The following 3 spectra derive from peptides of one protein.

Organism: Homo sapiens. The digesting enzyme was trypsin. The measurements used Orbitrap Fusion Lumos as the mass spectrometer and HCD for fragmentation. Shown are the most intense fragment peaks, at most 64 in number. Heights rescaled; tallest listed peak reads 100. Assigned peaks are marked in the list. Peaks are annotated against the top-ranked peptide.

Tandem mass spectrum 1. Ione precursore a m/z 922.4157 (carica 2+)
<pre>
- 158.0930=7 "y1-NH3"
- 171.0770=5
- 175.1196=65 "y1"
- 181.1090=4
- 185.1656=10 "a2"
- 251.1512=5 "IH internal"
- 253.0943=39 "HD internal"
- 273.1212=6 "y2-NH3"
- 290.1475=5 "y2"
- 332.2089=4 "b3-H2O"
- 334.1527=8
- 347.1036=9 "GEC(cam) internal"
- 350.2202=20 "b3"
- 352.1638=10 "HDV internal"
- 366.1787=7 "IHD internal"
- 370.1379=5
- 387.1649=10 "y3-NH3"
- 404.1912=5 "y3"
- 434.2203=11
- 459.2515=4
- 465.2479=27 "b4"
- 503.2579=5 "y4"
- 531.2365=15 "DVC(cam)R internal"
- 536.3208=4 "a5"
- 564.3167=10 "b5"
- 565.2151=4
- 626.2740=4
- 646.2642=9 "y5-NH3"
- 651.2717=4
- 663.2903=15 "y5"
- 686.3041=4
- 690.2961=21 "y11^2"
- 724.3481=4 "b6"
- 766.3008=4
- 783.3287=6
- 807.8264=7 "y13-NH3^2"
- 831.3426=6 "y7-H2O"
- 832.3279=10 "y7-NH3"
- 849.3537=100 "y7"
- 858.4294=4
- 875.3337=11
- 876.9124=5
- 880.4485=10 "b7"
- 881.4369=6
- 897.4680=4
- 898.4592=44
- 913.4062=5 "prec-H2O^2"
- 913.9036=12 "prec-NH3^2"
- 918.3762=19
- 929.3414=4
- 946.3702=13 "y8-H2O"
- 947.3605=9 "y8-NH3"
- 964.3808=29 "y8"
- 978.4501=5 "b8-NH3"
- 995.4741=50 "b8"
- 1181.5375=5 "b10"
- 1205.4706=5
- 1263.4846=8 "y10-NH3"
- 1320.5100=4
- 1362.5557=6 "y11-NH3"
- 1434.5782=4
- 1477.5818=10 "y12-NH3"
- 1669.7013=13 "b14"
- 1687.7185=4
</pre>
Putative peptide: VIHDVC(cam)RN(deam)GEC(cam)VNDR
Reliability: high, 99%

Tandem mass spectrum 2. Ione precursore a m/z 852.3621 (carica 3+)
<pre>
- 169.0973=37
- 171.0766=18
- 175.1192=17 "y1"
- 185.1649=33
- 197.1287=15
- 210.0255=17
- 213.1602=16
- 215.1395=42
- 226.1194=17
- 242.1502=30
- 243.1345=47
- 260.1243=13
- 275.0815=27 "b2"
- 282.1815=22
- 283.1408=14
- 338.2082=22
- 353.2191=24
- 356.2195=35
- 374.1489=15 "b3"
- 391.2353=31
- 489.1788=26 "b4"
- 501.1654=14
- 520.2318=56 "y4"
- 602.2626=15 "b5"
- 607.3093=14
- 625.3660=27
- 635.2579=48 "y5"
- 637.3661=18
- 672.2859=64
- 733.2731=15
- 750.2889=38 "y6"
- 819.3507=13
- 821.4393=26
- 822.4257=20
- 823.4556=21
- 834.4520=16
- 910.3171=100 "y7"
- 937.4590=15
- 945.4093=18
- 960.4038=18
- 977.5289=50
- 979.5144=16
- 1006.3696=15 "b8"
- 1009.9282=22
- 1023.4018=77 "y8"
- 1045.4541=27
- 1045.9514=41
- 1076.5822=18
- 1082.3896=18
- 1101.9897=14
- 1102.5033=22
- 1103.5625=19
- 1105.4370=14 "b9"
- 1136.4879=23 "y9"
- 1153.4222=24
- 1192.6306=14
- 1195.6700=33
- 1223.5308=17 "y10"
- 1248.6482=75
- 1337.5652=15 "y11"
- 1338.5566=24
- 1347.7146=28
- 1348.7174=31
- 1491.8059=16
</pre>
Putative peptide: NC(cam)VDIN(deam)EC(cam)VLNSLLC(cam)DN(deam)GQC(cam)R
Reliability: fairly high, 95%

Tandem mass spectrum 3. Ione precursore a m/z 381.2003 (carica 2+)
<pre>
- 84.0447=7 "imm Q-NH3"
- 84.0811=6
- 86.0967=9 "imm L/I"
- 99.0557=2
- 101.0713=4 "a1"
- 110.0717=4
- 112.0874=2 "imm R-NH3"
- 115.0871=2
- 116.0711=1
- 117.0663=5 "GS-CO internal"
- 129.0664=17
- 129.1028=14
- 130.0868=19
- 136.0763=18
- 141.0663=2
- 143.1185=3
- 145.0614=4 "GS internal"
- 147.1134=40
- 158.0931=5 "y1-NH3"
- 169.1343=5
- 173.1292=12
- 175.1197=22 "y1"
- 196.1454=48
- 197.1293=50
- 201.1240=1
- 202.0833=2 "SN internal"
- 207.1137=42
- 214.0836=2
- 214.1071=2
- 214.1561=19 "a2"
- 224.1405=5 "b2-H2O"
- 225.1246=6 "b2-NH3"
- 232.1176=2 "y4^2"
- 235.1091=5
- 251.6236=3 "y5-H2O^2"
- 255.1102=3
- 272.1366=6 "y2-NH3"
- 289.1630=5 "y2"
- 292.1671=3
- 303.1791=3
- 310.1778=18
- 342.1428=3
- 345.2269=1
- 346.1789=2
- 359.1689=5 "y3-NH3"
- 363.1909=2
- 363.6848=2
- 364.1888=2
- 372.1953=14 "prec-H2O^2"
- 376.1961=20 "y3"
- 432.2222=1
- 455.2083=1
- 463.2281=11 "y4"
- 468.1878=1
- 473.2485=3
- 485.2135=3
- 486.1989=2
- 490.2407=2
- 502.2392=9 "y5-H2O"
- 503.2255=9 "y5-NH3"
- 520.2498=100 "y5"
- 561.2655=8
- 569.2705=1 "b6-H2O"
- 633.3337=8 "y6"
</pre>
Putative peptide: QIGSSNR
Reliability: high, 99%

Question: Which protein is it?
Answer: Fibrillin-1 (FBN1, P35555).